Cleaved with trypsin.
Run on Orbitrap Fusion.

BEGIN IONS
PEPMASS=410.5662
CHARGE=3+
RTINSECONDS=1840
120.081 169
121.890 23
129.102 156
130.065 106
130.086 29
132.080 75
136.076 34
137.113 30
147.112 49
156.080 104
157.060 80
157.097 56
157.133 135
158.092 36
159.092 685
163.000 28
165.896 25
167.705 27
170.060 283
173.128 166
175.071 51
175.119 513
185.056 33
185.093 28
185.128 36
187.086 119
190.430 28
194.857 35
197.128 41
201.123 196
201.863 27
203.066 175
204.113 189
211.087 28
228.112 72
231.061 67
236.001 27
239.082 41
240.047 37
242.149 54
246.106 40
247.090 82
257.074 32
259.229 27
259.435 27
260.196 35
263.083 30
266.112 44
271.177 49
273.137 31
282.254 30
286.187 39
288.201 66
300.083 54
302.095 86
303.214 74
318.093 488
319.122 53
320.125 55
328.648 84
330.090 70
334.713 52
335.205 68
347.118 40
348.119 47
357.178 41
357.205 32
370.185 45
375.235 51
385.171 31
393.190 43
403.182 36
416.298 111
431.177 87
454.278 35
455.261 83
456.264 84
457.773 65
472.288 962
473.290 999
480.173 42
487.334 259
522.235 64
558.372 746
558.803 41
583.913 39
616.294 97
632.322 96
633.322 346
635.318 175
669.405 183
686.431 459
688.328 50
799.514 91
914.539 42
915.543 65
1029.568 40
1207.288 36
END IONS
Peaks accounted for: y5 558.37, y1 175.12, SDD internal 318.09, y6 686.43, y4 487.33, b2 201.12, y6-NH3 669.41, a2 173.13, y3 416.30, y7 799.51, b4 431.18, y2 303.21, y6-NH3++ 335.21, y8++ 457.77, SDD-H2O internal 300.08, y5-NH3++ 271.18, y8 914.54, y10++ 558.80, DLQ internal 357.18, y9 1029.57, y2-NH3 286.19, y1-NH3 158.09, a4 403.18
Best candidate: LSDDLQAALKR, very high, 99%
Mods: none; Theoretical neutral mass: 1228.6776 Da; Error: -0.6 ppm; Backbone bonds with an ion: 10 of 10; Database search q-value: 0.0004; Neutral mass: 1228.677 Da; Residues whose order the peaks leave open: none